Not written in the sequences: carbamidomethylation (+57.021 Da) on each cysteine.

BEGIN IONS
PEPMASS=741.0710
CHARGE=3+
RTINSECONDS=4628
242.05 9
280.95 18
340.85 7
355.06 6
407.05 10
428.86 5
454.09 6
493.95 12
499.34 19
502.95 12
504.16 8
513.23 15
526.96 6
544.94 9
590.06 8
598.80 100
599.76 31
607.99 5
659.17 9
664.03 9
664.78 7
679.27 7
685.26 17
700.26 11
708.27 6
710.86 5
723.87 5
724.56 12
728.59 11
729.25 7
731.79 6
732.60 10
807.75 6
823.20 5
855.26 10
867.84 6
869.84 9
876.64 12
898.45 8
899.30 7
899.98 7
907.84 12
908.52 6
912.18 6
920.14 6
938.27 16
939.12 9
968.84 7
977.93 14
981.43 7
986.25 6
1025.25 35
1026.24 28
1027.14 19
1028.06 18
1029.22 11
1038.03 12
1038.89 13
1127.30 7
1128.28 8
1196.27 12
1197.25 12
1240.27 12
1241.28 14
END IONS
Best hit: NSLLLYHAIPIYESISM(ox)LK, high
Elemental formula: C103H165N23O29S; Calculated monoisotopic mass: 2220.1864 Da; Precursor mass error: +2.1 ppm; Explained intensity: 38%; Backbone bonds with an ion: 9 of 18; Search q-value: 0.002; Observed mass: 2220.191 Da; Stretches of unproven order: N1-A8, P10-I11, E13-S14
Ion assignments: 407.05 -> y3; 493.95 -> y4; 513.23 -> b9²⁺; 598.80 -> y10²⁺; 700.26 -> b12²⁺; 807.75 -> b14²⁺; 855.26 -> b15-H2O²⁺; 907.84 -> b16²⁺; 912.18 -> b8; 981.43 -> b17²⁺; 986.25 -> y8; 1025.25 -> b9; 1026.24 -> b9 M+1; 1038.03 -> b18²⁺; 1196.27 -> y10; 1197.25 -> y10 M+1

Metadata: The sample was digested using trypsin. Ion dissociation was performed by CID. Fragment m/z values are accurate only to about 0.5.